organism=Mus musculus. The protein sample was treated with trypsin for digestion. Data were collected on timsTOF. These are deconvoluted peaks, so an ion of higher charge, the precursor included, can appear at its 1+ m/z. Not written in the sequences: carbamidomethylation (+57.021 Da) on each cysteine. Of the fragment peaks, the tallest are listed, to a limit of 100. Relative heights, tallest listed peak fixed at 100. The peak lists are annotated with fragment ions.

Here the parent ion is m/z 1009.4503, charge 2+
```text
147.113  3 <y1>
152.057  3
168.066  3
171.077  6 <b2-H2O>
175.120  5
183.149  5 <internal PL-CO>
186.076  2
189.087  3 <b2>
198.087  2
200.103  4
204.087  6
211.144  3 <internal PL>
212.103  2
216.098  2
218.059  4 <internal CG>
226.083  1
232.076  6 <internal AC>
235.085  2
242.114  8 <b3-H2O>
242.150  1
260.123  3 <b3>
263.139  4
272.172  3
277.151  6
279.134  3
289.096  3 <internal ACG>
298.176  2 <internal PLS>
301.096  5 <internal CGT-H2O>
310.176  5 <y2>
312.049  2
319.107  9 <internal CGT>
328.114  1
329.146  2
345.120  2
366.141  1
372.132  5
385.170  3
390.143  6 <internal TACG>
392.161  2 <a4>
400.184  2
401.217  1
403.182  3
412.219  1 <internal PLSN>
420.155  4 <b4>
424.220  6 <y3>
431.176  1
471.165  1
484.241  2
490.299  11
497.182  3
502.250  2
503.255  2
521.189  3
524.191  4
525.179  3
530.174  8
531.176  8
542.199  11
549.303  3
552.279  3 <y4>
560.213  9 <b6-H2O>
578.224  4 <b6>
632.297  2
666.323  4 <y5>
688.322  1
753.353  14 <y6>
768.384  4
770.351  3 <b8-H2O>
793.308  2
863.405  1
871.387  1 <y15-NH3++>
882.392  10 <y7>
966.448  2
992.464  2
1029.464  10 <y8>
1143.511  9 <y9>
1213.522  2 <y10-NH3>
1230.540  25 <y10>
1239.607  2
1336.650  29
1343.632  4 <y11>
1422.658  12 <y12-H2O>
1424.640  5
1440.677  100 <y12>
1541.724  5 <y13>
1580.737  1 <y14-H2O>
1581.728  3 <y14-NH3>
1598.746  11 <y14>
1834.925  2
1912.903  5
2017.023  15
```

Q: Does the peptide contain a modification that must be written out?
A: No modification to report.

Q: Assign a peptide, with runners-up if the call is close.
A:
  STACGTPLSNFESNQNYK 0.99

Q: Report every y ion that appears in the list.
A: y1, y2, y3, y4, y5, y6, y7, y8, y9, y10, y11, y12, y13 and y14.

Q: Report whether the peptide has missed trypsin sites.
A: No missed cleavages.

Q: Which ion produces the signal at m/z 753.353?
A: The peak at m/z 753.353 belongs to y6, i.e. the last 6 residues (SNQNYK), charge 1+.

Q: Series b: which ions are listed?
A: b2, b3, b4 and b6.